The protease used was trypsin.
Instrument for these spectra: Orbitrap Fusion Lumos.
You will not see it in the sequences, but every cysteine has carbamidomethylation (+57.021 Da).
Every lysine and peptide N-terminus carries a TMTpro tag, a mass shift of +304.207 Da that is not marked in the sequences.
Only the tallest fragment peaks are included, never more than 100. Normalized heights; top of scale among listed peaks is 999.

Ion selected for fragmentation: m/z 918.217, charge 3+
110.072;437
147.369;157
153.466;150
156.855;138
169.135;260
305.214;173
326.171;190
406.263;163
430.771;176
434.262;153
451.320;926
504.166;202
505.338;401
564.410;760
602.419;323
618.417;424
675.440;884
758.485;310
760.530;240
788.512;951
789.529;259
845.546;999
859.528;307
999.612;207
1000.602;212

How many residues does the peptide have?
It contains 21 residues.

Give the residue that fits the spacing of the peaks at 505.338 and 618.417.
Gap 113.079: leucine or isoleucine (L/I), residue mass 113.084.

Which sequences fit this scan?
TVLGIGPGPVELIDEVTGHLK
How sure: strong
Close rivals: none close

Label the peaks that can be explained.
110.07 -> immonium H, 305.21 -> whole tag, 326.17 -> internal PVE, 406.26 -> b1, 451.32 -> y1, 505.34 -> b2, 564.41 -> y2, 618.42 -> b3, 675.44 -> b4, 758.49 -> y4, 760.53 -> a5, 788.51 -> b5, 845.55 -> b6, 859.53 -> y5, 999.61 -> b8

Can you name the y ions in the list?
y1, y2, y4 and y5.

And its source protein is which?
Peptidyl-tRNA hydrolase 2, mitochondrial (Ptrh2, Q8R2Y8), residues 159 to 179.